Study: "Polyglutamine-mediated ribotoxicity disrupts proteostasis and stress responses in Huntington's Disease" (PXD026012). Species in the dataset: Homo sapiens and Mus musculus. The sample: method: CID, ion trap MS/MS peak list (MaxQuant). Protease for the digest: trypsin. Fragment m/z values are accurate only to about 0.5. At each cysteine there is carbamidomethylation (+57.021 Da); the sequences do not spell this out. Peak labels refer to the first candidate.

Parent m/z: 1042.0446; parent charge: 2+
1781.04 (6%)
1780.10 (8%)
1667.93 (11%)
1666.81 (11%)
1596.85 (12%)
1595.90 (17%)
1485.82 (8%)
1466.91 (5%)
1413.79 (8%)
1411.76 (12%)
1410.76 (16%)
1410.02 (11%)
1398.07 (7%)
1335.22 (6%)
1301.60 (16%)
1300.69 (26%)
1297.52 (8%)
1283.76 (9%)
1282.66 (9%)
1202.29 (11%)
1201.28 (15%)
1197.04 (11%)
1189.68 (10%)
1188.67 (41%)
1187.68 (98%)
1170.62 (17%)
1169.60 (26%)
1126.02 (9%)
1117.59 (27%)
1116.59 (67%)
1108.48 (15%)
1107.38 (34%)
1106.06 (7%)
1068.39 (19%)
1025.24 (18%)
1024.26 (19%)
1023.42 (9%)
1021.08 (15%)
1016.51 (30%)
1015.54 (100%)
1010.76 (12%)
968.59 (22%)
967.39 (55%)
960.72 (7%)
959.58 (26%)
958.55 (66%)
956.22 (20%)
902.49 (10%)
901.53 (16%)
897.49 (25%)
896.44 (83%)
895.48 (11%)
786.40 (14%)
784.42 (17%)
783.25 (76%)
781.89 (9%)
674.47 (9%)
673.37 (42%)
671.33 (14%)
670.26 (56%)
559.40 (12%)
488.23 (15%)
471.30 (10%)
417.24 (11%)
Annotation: {"417.24": "y3", "488.23": "y4", "559.40": "y5", "673.37": "y6", "786.40": "y7", "901.53": "y8", "958.55": "y9", "1015.54": "y10", "1116.59": "y11", "1187.68": "y12", "1300.69": "y13", "1413.79": "y14", "956.22": "y19^2", "471.30": "b4", "670.26": "b6", "783.25": "b7", "896.44": "b8", "967.39": "b9", "1068.39": "b10", "1297.52": "b13", "1410.76": "b14", "1595.90": "b16", "1666.81": "b17", "1780.10": "b18", "1169.60": "y12-H2O", "1282.66": "y13-H2O", "1466.91": "y15-H2O", "671.33": "b6 M+1", "674.47": "y6 M+1", "784.42": "b7 M+1", "897.49": "b8 M+1", "902.49": "y8 M+1", "959.58": "y9 M+1", "1016.51": "y10 M+1", "1117.59": "y11 M+1", "1170.62": "y12-H2O M+1", "1188.67": "y12 M+1", "1283.76": "y13-H2O M+1", "1301.60": "y13 M+1", "1411.76": "b14 M+1", "1596.85": "b16 M+1", "1667.93": "b17 M+1", "1781.04": "b18 M+1"}
Peptide: (+43.01)-EANLQALIATGGDINAAIER (90%)
PTMs: carbamylation on the N-terminus
Calculated mass: 2082.0705 Da
Error: +2.0 ppm
Cleavages seen: 15 of 19
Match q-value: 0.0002
Observed mass: 2082.075 Da